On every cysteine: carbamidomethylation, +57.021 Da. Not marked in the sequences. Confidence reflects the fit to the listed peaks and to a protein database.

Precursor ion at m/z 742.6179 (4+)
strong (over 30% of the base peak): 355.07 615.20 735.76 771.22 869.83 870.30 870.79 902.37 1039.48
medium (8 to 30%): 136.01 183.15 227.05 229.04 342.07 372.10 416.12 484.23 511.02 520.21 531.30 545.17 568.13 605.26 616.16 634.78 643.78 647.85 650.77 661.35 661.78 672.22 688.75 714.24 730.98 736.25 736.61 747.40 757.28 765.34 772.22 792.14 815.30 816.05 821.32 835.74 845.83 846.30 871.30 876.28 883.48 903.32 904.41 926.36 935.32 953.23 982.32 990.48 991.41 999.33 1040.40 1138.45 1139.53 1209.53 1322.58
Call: AHAFGMVGVEVDGM(ox)DILAVHSAAQEAVAR
Certainty: 98%
Elemental formula: C127H203N37O41S2; Calculated mass: 2966.4379 Da; Error: +1.6 ppm; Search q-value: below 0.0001; Protein: Pyruvate dehydrogenase E1 component subunit alpha (pdhA, Q10UV4); Location: 217-245; Taxon: Trichodesmium erythraeum; Precursor neutral mass: 2966.442 Da
Annotated peaks: y2-NH3 229.04 | y4 416.12 | b5 484.23 | y10++ 520.21 | y5 545.17 | y12++ 605.26 | b6 615.20 | b6 isotope 616.16 | y13++ 661.78 | b7 714.24 | b8 771.22 | b8 isotope 772.22 | y8 815.30 | b9 870.30 | y9 902.37 | y9 isotope 903.32 | y18++ 935.32 | b10 999.33 | y10 1039.48 | y10 isotope 1040.40 | y11 1138.45 | y11 isotope 1139.53 | y12 1209.53 | y13 1322.58

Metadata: The specimen is from Trichodesmium erythraeum IMS101. Sample details: strain: IMS101. Peptides were produced with trypsin as the protease. MS used: Orbitrap Fusion. Fragment tolerance: 0.5 m/z.